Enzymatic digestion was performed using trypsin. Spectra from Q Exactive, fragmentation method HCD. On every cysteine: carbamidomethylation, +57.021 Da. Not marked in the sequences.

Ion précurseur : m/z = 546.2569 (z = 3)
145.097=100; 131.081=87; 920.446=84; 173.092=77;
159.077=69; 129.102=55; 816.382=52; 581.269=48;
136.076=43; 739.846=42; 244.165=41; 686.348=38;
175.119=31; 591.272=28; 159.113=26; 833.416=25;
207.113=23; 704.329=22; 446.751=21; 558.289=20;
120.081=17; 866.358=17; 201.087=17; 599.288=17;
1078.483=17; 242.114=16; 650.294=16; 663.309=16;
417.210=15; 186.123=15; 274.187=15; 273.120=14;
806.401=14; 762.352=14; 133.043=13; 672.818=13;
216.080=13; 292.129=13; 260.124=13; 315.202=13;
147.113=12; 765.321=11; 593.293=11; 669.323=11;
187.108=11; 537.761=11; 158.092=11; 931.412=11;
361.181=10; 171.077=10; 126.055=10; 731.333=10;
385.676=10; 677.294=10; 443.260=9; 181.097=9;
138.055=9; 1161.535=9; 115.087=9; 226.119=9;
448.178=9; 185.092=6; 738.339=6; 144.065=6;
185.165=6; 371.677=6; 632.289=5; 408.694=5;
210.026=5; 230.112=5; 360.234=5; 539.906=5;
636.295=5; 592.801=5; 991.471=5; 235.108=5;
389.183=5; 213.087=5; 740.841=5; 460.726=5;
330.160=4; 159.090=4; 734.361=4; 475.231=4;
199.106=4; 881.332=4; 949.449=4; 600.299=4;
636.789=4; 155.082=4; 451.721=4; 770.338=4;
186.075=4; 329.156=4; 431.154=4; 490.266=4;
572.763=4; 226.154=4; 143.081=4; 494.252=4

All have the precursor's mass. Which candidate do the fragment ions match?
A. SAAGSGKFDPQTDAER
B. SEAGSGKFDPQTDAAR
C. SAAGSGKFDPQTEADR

SAAGSGKFDPQTEADR, option C.

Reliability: secure, 99%
Peak annotations: 175.12 = y1, 361.18 = y3, 181.10 = y3 2+, 591.27 = y5, 816.38 = y7, 408.69 = y7 2+, 931.41 = y8, 1078.48 = y9, 704.33 = y13 2+, 739.85 = y14 2+, 159.08 = b2, 230.11 = b3, 158.09 = y1-NH3, 273.12 = y2-NH3, 731.33 = y14-NH3 2+, 131.08 = a2, 120.08 = imm(F)
Apparently also in the isolation window: TASFQDQAPK, 2+, precursor 546.77. Ions: 147.11 = y1, 173.09 = b2, 244.17 = y2, 260.12 = b3, 315.20 = y3, 443.26 = y4, 558.29 = y5, 686.35 = y6, 833.42 = y7, 920.45 = y8